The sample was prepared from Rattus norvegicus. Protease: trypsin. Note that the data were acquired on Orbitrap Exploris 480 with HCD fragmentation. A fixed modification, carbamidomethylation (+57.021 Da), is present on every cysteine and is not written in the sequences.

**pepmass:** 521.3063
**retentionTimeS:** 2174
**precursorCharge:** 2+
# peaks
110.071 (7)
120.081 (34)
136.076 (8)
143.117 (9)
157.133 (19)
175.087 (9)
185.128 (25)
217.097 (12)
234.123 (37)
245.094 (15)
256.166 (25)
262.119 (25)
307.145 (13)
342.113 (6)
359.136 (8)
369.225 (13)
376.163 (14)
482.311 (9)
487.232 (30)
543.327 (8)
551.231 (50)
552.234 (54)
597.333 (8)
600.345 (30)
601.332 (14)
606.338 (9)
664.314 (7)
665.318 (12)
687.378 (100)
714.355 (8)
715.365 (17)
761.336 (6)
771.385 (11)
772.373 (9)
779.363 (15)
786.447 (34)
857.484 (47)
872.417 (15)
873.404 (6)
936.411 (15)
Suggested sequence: ALAVSGGTLPR - 0.99
Formula: C45H80N14O14
Calculated mass: 1040.5978 Da
Share of listed intensity explained: 36%
Bonds covered: 5 of 10
Precursor neutral mass: 1040.598 Da
Order taken from the database: A1-L2, G7-R11
Fragment annotation: {"543.327": "y5", "600.345": "y6 +G", "687.378": "y7 +S", "786.447": "y8 +V", "857.484": "y9 +A", "185.128": "b2 +AL", "256.166": "b3 +A", "157.133": "a2"}